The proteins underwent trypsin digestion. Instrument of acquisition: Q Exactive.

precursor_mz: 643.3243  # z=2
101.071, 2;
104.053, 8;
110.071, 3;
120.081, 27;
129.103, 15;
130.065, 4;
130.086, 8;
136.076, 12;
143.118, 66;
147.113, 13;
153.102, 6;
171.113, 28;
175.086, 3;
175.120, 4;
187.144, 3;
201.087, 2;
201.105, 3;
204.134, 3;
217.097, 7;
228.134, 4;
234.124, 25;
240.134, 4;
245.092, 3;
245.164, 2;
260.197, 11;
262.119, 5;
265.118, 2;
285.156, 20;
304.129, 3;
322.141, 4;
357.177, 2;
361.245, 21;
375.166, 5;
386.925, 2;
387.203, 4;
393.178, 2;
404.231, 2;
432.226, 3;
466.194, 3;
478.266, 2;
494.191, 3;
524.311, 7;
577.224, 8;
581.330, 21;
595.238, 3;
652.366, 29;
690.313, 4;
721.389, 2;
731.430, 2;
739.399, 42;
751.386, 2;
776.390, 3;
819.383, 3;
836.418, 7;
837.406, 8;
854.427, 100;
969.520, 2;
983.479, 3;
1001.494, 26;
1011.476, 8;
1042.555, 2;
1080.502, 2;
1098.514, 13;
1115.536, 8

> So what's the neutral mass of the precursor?
Taking the proton mass 1.00728 off the m/z and then multiplying by 2 gives 1284.634 Da.

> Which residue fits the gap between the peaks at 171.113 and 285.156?
For a gap of 114.043, the match is asparagine (N), with residue mass 114.043.

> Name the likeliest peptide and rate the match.
GLNFN[Deamidated]SAGYTLK (99%)

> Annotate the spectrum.
| m/z | ion |
|---|---|
| 120.081 | F immonium |
| 129.103 | y1-H2O |
| 130.086 | y1-NH3 |
| 136.076 | Y immonium |
| 143.118 | a2 |
| 147.113 | y1 |
| 153.102 | b2-H2O |
| 171.113 | b2 |
| 228.134 | int(LN) |
| 234.124 | int(NF-CO) |
| 260.197 | y2 |
| 262.119 | int(NF) |
| 265.118 | int(YT) |
| 285.156 | b3 |
| 304.129 | int(GYT-H2O) |
| 322.141 | int(GYT) |
| 361.245 | y3 |
| 393.178 | int(AGYT) |
| 404.231 | a4 |
| 432.226 | b4 |
| 524.311 | y4 |
| 581.330 | y5 |
| 652.366 | y6 |
| 721.389 | y7-H2O |
| 739.399 | y7 |
| 836.418 | y8-H2O |
| 837.406 | y8-NH3 |
| 854.427 | y8 |
| 983.479 | y9-H2O |
| 1001.494 | y9 |
| 1098.514 | y10-NH3 |
| 1115.536 | y10 |

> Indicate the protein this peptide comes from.
Membrane protein insertase YidC (yidC, A0A0B7GU02, Treponema phagedenis), residues 212 to 223.

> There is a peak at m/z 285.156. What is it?
mz=285.156; ion=b3; description=the first 3 residues (GLN), charge 1+